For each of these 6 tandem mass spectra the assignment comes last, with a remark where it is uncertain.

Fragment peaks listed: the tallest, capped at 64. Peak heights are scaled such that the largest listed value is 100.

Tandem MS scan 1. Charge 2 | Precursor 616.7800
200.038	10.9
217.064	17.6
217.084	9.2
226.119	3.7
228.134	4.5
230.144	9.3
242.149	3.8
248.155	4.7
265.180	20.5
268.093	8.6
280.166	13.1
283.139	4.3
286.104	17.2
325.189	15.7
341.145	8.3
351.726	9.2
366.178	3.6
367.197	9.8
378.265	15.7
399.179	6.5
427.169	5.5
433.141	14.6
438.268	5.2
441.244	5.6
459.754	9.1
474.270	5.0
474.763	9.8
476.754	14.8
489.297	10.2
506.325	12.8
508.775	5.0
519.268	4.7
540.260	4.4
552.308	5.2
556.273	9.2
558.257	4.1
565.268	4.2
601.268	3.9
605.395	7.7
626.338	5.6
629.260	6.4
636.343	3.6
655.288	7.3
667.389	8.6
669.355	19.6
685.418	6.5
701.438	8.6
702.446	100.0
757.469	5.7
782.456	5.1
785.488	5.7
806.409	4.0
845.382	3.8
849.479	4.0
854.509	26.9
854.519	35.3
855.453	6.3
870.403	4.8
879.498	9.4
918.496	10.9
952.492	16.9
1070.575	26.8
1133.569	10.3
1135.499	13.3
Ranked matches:
* SES[Phospho]M[Oxidation]PVQLNK[Label:2H(4)] [0.98]
From protein: TBC1 domain family member 5 (TBC1D5, Q92609)
Taxon: Homo sapiens
Observed mass: 1231.545 Da
Explained peaks:
265.180: y2 +NK[Label:2H(4)]
378.265: y3 +L
506.325: y4 +Q
605.395: y5 +V
702.446: y6 +P
351.726: y6²⁺
849.479: y7 +M[Oxidation]
217.084: b2 +SE
248.155: y2-NH3
489.297: y4-NH3
685.418: y6-NH3
785.488: y7-CH4SO
918.496: y8-H3PO4
459.754: y8-H3PO4²⁺
286.104: b3-H3PO4
433.141: b4-H3PO4
629.260: b6-H3PO4
870.403: b8-H3PO4
325.189: int. PVQ
438.268: int. PVQL

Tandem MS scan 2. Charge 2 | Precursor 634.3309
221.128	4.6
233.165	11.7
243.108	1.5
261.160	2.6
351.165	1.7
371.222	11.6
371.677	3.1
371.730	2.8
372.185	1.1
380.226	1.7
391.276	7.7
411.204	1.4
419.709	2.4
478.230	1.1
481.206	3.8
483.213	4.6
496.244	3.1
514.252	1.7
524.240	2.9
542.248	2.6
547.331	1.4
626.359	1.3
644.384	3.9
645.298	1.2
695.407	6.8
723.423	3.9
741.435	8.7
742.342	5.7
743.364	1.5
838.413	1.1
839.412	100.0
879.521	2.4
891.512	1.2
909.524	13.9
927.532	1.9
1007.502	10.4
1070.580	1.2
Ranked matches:
* FIPAPPSS[Phospho]PLR[Label:13C(6)] [0.75]
* FIPAPPS[Phospho]SPLR[Label:13C(6)] [0.25]
The fragments leave the site open.
From protein: CCR4-NOT transcription complex subunit 10 (CNOT10, Q9H9A5)
Taxon: Homo sapiens
Observed mass: 1266.647 Da
Explained peaks (best match):
391.276: y3 +PLR[Label:13C(6)]
839.412: y7
1007.502: y9 +PA
261.160: b2 +FI
547.331: y5-H3PO4
644.384: y6-H3PO4
741.435: y7-H3PO4
371.222: y7-H3PO4²⁺
411.204: y7-H2O²⁺
909.524: y9-H3PO4
233.165: a2

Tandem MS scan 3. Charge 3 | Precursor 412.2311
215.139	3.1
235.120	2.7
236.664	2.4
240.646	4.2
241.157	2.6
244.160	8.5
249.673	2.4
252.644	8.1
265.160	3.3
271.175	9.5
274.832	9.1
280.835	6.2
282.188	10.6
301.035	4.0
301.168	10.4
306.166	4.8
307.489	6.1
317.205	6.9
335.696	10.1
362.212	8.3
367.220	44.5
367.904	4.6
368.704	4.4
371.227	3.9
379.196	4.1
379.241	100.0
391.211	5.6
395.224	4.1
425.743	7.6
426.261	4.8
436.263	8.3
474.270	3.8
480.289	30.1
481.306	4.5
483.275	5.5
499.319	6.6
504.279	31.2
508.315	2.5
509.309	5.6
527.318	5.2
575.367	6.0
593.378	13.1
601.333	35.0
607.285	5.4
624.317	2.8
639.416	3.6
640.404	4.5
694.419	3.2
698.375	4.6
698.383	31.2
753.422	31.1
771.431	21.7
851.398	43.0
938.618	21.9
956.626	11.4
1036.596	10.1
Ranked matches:
* QK[Label:2H(4)]S[Phospho]LTLTPTR[Label:13C(6)] [0.90]
* QK[Label:2H(4)]SLT[Phospho]LTPTR[Label:13C(6)] [0.10]
The fragments leave the site open.
From protein: Girdin (CCDC88A, Q3V6T2)
Taxon: Homo sapiens
Observed mass: 1233.671 Da
Explained peaks (best match):
282.188: y2 +TR[Label:13C(6)]
379.241: y3 +P
480.289: y4 +T
240.646: y4²⁺
593.378: y5 +L
694.419: y6 +T
265.160: y2-NH3
362.212: y3-NH3
575.367: y5-H2O
244.160: b2-NH3

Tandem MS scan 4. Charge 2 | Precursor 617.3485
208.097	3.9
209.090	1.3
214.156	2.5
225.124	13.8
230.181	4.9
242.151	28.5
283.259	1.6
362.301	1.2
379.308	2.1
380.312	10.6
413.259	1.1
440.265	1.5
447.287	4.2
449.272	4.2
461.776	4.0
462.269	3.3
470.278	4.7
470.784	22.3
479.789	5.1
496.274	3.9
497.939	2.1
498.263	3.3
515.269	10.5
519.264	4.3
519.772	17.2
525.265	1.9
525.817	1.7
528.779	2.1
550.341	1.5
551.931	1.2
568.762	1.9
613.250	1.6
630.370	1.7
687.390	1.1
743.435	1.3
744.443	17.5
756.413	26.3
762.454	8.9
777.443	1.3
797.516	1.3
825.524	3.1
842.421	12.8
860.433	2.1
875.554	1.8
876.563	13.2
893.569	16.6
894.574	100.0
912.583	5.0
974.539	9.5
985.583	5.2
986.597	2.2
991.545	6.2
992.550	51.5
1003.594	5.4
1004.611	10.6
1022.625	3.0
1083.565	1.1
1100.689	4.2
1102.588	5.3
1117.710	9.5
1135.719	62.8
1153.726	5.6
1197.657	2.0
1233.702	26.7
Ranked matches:
* LQPER[Label:13C(6)]GS[Phospho]PK[Label:2H(4)]K[Label:2H(4)] [0.99]
From protein: Apoptotic chromatin condensation inducer in the nucleus (ACIN1, Q9UKV3)
Taxon: Homo sapiens
Observed mass: 1232.682 Da
Explained peaks:
283.259: y2 +K[Label:2H(4)]K[Label:2H(4)]
380.312: y3 +P
992.550: y8
242.151: b2 +LQ
630.370: b5 +PER[Label:13C(6)]
687.390: b6 +G
1083.565: b9 +S[Phospho]PK[Label:2H(4)]
362.301: y3-H2O
797.516: y7-H3PO4
894.574: y8-H3PO4
974.539: y8-H2O
1022.625: y9-H3PO4
225.124: b2-NH3
756.413: b7-H3PO4
985.583: b9-H3PO4
214.156: a2
230.181: int. PK[Label:2H(4)]
613.250: int. PER[Label:13C(6)]GS[Phospho]

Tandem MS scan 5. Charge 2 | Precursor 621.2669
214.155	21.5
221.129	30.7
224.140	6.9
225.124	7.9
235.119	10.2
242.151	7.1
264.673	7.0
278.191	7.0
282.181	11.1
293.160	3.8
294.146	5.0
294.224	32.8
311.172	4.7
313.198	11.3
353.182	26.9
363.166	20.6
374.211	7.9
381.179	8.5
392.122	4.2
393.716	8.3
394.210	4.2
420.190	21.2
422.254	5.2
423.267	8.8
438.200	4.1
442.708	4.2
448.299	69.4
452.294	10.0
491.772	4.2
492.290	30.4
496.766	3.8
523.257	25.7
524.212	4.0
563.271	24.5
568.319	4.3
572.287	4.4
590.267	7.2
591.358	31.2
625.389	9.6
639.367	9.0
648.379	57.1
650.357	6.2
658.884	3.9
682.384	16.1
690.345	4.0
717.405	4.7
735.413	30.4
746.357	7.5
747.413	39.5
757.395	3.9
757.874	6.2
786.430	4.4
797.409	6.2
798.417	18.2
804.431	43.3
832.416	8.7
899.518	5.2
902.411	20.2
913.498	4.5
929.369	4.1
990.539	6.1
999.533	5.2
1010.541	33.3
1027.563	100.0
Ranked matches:
* QLS[Phospho]SGVS[Phospho]EIR[Label:13C(6)] [0.98]
From protein: Heat shock protein beta-1 (HSPB1, P04792)
Taxon: Homo sapiens
Observed mass: 1240.519 Da
Explained peaks:
294.224: y2 +IR[Label:13C(6)]
423.267: y3 +E
590.267: y4 +S[Phospho]
746.357: y6 +GV
242.151: b2 +QL
492.290: y4-H3PO4
591.358: y5-H3PO4
648.379: y6-H3PO4
735.413: y7-H3PO4
902.411: y8-H3PO4
224.140: b2-H2O
225.124: b2-NH3
311.172: b3-H3PO4
392.122: b3-NH3
214.155: a2
572.287: parent-H3PO4²⁺

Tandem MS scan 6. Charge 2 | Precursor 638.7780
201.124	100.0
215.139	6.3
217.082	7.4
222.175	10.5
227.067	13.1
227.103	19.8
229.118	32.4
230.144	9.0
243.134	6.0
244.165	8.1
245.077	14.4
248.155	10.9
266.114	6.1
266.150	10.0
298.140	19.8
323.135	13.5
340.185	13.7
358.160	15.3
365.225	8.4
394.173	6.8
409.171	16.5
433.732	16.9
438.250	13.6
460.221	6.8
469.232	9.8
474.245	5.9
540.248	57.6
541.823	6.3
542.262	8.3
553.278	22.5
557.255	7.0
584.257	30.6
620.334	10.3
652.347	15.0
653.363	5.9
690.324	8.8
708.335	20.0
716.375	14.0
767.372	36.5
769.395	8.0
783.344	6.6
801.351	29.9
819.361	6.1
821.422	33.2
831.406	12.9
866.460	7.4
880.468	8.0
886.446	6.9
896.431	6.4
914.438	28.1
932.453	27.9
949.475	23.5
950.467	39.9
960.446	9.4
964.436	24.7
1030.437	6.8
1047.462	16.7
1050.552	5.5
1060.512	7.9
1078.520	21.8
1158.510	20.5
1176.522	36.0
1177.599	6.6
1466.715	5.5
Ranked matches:
* DIEIS[Phospho]TEEEK[Label:2H(4)] [0.35]
* DIEIST[Phospho]EEEK[Label:2H(4)] [0.20]
The fragments leave the site open.
Observed mass: 1275.541 Da
Explained peaks (best match):
229.118: b2 +DI
358.160: b3 +E
708.335: y6-H3PO4
821.422: y7-H3PO4
950.467: y8-H3PO4
1030.437: y8-H2O
201.124: a2

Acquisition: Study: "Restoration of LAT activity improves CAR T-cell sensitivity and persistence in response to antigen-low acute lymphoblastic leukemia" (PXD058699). The specimen is from Homo sapiens. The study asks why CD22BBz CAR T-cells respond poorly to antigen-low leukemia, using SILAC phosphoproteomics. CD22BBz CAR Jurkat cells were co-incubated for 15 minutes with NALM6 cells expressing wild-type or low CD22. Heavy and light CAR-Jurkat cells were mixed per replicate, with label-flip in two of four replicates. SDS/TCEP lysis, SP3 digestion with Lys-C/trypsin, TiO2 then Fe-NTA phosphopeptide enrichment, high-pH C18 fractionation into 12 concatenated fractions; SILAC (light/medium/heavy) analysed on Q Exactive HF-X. The enzyme used for digestion was trypsin. The experiment used Q Exactive HF-X as its mass spectrometer. Fragment m/z values are singly charged equivalents where a charge could be assigned, and as recorded otherwise.